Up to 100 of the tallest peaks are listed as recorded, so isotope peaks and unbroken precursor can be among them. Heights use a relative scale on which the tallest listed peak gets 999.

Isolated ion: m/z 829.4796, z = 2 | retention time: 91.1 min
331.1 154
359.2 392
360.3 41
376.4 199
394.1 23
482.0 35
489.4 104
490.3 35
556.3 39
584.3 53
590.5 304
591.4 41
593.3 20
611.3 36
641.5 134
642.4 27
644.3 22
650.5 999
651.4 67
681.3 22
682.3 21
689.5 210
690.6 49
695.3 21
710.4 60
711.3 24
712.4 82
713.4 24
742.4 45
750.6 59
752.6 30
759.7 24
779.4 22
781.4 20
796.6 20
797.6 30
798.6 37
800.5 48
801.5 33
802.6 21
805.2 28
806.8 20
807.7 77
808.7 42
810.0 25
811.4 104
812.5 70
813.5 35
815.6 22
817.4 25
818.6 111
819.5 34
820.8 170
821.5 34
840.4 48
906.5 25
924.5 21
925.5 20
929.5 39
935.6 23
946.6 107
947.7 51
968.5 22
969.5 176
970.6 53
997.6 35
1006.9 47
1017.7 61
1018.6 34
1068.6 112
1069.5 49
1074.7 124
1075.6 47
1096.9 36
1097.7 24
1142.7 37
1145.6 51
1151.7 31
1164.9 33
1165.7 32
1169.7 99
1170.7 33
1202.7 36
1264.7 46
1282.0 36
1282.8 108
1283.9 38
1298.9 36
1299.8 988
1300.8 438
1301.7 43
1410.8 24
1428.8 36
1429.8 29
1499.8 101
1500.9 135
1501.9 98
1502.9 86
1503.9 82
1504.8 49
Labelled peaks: a1 (331.1), b1 (359.2), b1 iso1 (360.3), y1 (376.4), y2 (489.4), y2 iso1 (490.3), a4 (556.3), b4 (584.3), y3 (590.5), y3 iso1 (591.4), y11-H2O 2+ or b5 (641.5), y11 2+ (650.5), y4 (689.5), y4 iso1 (690.6), b6 (712.4), b6 iso1 (713.4), y5-H2O (800.5), y5 (818.6), y5 iso1 (819.5), prec-H2O 2+ (820.8), b7 (840.4), y6 (946.6), y6 iso1 (947.7), b8 (969.5), b8 iso1 (970.6), y7 (1017.7), y7 iso1 (1018.6), b9 (1068.6), b9 iso1 (1069.5), y8 (1074.7), y8 iso1 (1075.6), y9 (1145.6), b10-H2O (1151.7), b10 (1169.7), b10 iso1 (1170.7), y10 (1202.7), b11-H2O (1264.7), b11 or y11-NH3 (1282.8), y11 (1299.8), y11 iso1 (1300.8)
Possible identities:
1. [TMT6plex]-EPGAGAQEVTLK[TMT6plex] [0.99]
Modifications: a TMT 6/10/11-plex tag on the N-terminus and a TMT 6/10/11-plex tag on K12 | Calculated mass: 1656.9452 Da | Matched intensity: 71% | Backbone bonds with an ion: 11 of 11 | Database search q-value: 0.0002 | Protein match: Protein FAM171A1 (FAM171A1, Q5VUB5)

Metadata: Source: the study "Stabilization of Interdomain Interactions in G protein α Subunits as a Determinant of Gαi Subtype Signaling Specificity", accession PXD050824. The origin of the sample is Homo sapiens. The digesting enzyme was trypsin. Acquisition: CID on Orbitrap Fusion. Fragment masses are of low resolution, good to about 0.5 m/z.